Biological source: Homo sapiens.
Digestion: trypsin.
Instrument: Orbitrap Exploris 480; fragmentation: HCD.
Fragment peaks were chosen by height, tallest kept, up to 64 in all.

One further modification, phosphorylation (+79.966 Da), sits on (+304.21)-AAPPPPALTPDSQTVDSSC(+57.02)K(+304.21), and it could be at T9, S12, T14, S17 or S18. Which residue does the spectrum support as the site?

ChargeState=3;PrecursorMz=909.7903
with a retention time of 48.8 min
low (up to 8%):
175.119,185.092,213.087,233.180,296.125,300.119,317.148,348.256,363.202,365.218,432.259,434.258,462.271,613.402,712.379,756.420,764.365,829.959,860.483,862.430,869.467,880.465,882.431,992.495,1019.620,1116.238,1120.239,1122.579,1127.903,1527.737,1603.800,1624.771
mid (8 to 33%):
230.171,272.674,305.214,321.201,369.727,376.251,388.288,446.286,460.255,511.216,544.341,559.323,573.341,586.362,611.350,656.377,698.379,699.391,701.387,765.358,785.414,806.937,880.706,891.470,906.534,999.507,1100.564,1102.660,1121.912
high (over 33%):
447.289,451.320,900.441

y(11)(2+) at 764.365 and y(11) at 1527.737: consistent with T9, not with S12. The signal assigned to y(11)(2+) at 764.365, y(7) at 1100.564 and y(11) at 1527.737 is compatible with T9 and not with T14. A fit to y(4) at 785.414, y(5) at 900.441 and y(6) at 999.507 is obtained with T9 and not with S17. T9 bears the modification, and the peptide is (+304.21)-AAPPPPALT(+79.97)PDSQTVDSSC(+57.02)K(+304.21).

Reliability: 98%
Fragment matches:
b(2): 447.289
y(5): 900.441
y(1): 451.320
b(3): 544.341
y(4): 785.414
whole tag: 305.214
y(3): 698.379
b(1): 376.251
y(2): 611.350
int(PPPPA): 460.255
y(6): 999.507
y(7): 1100.564
b(9)-H3PO4: 1102.660
b(7): 906.534
int(PPPPAL): 573.341
int(PDS): 300.119
b(8): 1019.620
int(PD-CO): 185.092
y(11): 1527.737
int(PD): 213.087
int(SQT): 317.148
y(5)-H2O: 882.431
a(1): 348.256
int(APPP): 363.202
y(13)-H3PO4(2+): 862.430
y(11)(2+): 764.365